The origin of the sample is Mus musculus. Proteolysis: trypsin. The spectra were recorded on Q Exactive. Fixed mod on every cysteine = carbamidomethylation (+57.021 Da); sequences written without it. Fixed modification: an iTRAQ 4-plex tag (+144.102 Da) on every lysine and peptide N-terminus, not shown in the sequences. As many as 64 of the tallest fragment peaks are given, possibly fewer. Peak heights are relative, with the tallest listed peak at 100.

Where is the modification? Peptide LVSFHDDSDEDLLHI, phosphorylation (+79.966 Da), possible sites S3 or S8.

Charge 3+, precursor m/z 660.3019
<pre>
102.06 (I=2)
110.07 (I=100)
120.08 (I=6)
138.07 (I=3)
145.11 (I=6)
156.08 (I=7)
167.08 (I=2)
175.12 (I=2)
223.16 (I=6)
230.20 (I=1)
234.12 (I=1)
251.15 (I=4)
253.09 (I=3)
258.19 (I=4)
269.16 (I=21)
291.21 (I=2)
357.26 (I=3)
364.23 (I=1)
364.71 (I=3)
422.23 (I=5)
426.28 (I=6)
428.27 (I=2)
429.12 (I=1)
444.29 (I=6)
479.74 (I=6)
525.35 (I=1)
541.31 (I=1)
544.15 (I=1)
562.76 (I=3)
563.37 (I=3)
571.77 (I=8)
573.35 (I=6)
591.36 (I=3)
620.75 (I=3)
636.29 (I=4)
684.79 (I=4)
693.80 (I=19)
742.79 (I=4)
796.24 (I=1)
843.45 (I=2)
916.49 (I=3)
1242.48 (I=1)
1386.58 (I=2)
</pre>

What is seen for b6++ at 422.23, b3 at 444.29 and b7++ at 479.74 fits S8 and does not fit S3. S8 bears the modification, and the peptide is LVSFHDDS[+79.9663]DEDLLHI.

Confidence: 99%
Fragment ions: 102.06 is immonium E, 110.07 is immonium H, 120.08 is immonium F, 145.11 is tag ion, 230.20 is a1, 251.15 is y2-H2O, 253.09 is HD internal, 258.19 is b1, 269.16 is y2, 357.26 is b2, 364.23 is y3-H2O, 364.71 is b5++, 422.23 is b6++, 426.28 is b3-H2O, 444.29 is b3, 479.74 is b7++, 563.37 is a4, 571.77 is b9-H3PO4++, 573.35 is b4-H2O, 591.36 is b4, 620.75 is b9++, 636.29 is b10-H3PO4++, 693.80 is b11-H3PO4++, 742.79 is b11++, 843.45 is b6, 1386.58 is b11-H3PO4